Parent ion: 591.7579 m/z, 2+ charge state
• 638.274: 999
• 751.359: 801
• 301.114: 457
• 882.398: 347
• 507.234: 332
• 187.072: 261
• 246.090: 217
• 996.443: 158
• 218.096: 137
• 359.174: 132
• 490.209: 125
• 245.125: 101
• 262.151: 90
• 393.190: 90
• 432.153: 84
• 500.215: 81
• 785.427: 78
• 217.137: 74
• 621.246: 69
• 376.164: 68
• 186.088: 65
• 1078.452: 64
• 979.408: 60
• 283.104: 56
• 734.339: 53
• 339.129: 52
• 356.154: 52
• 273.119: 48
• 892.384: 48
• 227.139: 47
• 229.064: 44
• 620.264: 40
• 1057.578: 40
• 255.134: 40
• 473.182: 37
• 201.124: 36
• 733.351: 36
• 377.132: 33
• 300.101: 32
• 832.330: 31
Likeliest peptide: DANMLMNMSR
Confidence: confident, 99%
Competing matches: nothing close
Modified residues: none | Monoisotopic mass: 1181.4991 Da | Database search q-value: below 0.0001 | Protein: Prohibitin (LMXM_16_1610, E9AQX4) | Residues: 259-268 | Observed mass: 1181.501 Da
Peaks accounted for:
186.088 → internal AN
187.072 → b2+
218.096 → internal NM-CO
245.125 → y2-NH3+
246.090 → internal NM
262.151 → y2+
273.119 → a3+
283.104 → b3-H2O+
301.114 → b3+
359.174 → internal NML
376.164 → y3-NH3+
377.132 → internal MNM
393.190 → y3+
432.153 → b4+
490.209 → y4-NH3+
507.234 → y4+
620.264 → y5-H2O+
621.246 → y5-NH3+
638.274 → y5+
733.351 → y6-H2O+
734.339 → y6-NH3+
751.359 → y6+
882.398 → y7+
979.408 → y8-NH3+
996.443 → y8+

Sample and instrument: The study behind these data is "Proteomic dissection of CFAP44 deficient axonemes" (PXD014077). The sample is from Leishmania mexicana MHOM/GT/2001/U1103. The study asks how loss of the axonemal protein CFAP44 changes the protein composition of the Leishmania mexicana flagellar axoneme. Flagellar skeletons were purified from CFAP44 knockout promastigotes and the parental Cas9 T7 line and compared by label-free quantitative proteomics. Conditions of this sample: strain: MHOM/GT/2001/U1103 Cas9 T7; material: flagellar skeletons (axonemes) of promastigotes; genotype: parental (Cas9 T7); extract: detergent- and salt-insoluble flagellar skeleton fraction. Proteins were digested with trypsin. Recorded with HCD fragmentation (instrument: Q Exactive).